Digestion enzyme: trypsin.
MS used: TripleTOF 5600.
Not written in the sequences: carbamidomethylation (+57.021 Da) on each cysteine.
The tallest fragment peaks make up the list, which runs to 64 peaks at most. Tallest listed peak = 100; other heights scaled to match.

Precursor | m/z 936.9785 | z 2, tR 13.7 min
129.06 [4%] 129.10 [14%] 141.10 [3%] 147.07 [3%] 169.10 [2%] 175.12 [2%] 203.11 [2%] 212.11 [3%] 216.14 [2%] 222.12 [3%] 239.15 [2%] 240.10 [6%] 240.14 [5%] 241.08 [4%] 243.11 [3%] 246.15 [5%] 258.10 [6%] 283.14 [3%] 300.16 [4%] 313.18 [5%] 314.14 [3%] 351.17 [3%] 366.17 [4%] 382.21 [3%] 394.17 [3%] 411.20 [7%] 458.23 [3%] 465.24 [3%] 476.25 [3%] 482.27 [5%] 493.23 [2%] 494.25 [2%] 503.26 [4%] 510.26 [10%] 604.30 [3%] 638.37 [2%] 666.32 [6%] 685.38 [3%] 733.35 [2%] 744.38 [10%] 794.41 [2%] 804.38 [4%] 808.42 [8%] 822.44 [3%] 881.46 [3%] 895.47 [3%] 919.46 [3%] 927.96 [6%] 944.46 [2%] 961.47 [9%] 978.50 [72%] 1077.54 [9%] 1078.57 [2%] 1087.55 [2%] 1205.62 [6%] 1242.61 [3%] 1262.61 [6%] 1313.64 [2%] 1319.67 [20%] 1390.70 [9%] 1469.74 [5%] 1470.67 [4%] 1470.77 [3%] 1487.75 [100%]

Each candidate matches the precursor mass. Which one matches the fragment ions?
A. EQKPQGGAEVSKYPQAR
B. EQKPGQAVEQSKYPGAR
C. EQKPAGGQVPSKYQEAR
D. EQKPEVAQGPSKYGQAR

Result: C, EQKPAGGQVPSKYQEAR. Number of matched b and y ions: 8 for A, 8 for B, 15 for C and 7 for D.

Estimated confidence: 99%
What each peak is: internal AG at 129.06 | y1 at 175.12 | b2-H2O at 240.10 | b2-NH3 at 241.08 | internal GGQ at 243.11 | y2 at 246.15 | b2 at 258.10 | internal PAGG at 283.14 | internal AGGQ at 314.14 | internal GQVP at 382.21 | internal PAGGQ at 411.20 | b4-H2O at 465.24 | internal PSKY at 476.25 | y4 at 503.26 | internal PAGGQV at 510.26 | y5 at 666.32 | internal PSKYQE at 733.35 | y14++ at 744.38 | y6 at 794.41 | y15++ at 808.42 | y7 at 881.46 | b9 at 895.47 | prec-H2O++ at 927.96 | y8-NH3 at 961.47 | y8 at 978.50 | y10 at 1205.62 | y12 at 1319.67 | y13 at 1390.70 | y14-H2O at 1469.74 | y14 at 1487.75